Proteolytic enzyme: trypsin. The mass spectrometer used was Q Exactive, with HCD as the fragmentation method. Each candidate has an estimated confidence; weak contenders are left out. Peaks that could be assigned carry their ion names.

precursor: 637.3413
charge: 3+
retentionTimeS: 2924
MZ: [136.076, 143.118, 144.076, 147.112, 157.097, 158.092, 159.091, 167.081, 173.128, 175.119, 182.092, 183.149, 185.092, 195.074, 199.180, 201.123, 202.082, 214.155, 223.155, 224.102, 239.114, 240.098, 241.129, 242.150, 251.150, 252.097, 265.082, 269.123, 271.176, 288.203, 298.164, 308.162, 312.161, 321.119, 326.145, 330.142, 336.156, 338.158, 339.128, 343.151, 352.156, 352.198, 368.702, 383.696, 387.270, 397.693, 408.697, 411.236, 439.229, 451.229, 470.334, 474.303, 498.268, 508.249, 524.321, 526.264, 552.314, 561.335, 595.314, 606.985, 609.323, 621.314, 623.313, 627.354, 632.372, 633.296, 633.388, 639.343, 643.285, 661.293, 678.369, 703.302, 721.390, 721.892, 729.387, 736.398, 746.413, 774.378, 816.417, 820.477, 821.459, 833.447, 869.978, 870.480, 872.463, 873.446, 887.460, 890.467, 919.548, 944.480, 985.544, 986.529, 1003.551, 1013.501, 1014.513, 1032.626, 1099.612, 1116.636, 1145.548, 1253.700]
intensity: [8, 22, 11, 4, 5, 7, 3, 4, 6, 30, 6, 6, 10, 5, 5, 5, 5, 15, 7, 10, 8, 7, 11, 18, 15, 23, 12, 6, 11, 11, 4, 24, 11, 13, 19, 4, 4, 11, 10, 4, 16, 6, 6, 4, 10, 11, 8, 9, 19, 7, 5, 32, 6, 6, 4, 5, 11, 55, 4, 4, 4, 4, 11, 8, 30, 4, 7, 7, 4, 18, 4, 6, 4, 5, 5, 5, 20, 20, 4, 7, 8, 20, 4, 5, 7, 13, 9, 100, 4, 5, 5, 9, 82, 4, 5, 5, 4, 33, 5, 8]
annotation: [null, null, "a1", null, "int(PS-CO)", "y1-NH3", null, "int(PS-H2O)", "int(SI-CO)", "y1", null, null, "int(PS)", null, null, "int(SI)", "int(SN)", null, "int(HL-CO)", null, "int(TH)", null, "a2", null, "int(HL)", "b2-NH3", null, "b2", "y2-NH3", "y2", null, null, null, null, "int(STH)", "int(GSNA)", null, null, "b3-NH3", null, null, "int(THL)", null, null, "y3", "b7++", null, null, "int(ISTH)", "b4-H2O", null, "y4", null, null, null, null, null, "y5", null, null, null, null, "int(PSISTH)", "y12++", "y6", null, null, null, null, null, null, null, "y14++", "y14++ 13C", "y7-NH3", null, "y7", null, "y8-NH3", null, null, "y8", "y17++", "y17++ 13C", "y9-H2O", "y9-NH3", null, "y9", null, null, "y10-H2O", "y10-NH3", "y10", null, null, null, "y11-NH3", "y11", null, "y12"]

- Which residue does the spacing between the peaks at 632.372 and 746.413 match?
  A gap of 114.041 fits asparagine (N), residue mass 114.043.

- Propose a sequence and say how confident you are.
  (+57.02)-NPSISTHLLGSNASSVIR
Assignment confidence: high

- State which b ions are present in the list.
  b2 and b7.

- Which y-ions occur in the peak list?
  y1, y2, y3, y4, y5, y6, y7, y8, y9, y10, y11, y12, y14 and y17.

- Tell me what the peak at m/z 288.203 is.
  That peak, m/z 288.203, is y2: the last 2 residues (IR), charge 1+.

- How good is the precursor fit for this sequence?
  The calculated m/z is 637.3412, so the error is +0.2 ppm.